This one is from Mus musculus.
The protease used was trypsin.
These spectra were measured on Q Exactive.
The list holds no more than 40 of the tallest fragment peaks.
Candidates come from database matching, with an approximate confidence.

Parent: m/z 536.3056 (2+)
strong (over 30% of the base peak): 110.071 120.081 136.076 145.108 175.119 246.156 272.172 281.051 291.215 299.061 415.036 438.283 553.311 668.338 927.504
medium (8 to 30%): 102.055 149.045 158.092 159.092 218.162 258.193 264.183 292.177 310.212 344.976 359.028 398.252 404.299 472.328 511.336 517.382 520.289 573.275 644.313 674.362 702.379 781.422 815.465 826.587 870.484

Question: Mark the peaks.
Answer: 102.055 [Imm-E], 145.108 [cleaved tag], 158.092 [y1-NH3], 159.092 [Imm-W], 175.119 [y1], 246.156 [y2], 398.252 [b3], 511.336 [b4], 674.362 [y5], 870.484 [y7]

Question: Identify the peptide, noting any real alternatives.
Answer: (itraq4)-GPVLWEAR
Match confidence: 99%

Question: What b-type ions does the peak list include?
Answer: b3 and b4.